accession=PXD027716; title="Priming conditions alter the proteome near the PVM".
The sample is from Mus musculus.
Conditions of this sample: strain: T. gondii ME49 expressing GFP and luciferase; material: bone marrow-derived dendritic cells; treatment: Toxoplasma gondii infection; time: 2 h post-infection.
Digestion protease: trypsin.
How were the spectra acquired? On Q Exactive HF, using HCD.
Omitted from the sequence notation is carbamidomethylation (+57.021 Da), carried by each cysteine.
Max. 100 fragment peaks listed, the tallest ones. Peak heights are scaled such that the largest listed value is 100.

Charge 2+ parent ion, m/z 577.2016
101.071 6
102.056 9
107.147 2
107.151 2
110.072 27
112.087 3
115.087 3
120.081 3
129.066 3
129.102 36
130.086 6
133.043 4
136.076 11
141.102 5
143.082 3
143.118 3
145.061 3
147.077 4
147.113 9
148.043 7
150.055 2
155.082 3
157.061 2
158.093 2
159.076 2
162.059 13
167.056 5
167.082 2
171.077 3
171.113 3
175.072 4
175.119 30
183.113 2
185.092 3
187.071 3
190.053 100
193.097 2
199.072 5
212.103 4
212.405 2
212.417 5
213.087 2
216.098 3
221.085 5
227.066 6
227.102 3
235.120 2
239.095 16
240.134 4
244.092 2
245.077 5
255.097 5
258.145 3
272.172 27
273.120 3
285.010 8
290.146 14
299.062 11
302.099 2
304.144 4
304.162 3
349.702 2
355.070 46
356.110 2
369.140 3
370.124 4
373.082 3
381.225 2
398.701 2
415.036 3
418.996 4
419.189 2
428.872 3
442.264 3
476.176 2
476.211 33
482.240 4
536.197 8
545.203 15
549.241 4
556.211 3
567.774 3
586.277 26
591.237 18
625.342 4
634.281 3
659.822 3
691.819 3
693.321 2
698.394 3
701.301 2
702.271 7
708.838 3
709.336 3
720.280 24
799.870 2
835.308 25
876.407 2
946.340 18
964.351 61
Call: (ac)-M(ox)EDEDGEDR, confident, 99%
Chemical formula: C42H64N12O24S; Explained intensity: 48%; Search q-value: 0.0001; Species: Mus musculus
Annotation:
m/z 102.06: E immonium
m/z 112.09: R-NH3 immonium
m/z 158.09: y1-NH3+
m/z 159.08: int(GE-CO)
m/z 162.06: a1+
m/z 175.12: y1+
m/z 187.07: int(GE)
m/z 190.05: b1+
m/z 227.07: int(ED-H2O)
m/z 245.08: int(ED)
m/z 255.10: b2-CH4SO+
m/z 273.12: y2-NH3+
m/z 290.15: y2+
m/z 302.10: int(EDG)
m/z 370.12: b3-CH4SO+
m/z 419.19: y3+
m/z 476.21: y4+
m/z 545.20: prec-CH4SO++
m/z 591.24: y5+
m/z 702.27: y6-H2O+
m/z 720.28: y6+
m/z 835.31: y7+
m/z 946.34: y8-H2O+
m/z 964.35: y8+